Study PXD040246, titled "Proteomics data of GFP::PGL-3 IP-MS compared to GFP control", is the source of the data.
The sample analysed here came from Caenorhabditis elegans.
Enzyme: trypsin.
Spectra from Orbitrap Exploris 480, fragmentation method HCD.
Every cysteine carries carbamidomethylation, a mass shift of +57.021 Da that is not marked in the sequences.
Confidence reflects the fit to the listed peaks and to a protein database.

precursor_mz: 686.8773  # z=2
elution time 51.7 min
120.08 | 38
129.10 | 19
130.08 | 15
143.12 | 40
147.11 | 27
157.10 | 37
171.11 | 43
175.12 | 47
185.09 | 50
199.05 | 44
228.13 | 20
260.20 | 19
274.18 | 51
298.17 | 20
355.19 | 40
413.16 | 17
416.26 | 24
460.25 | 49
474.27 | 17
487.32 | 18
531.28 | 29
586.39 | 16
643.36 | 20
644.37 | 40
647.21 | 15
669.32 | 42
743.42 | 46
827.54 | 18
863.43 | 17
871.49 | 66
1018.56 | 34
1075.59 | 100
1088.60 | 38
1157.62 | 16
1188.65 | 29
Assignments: {"120.08": "Imm-F", "143.12": "internal-LG-CO", "157.10": "a2", "171.11": "internal-LG", "175.12": "y1", "185.09": "b2", "228.13": "internal-QV", "298.17": "b3", "355.19": "b4", "416.26": "y3", "531.28": "y4", "643.36": "y11++", "644.37": "y5", "743.42": "y6", "871.49": "y7", "1018.56": "y8", "1075.59": "y9", "1188.65": "y10"}
Candidate: SPLGFQVIDLQR [0.90]
Modified residues: none
Theoretical neutral mass: 1371.7510 Da
Error: -8.0 ppm
Intensity explained: 62%
Protein match: C2 DOCK-type domain-containing protein (CELE_F46H5.4, Q20487)
Residues: 382-393
Species: Caenorhabditis elegans
Observed mass: 1371.740 Da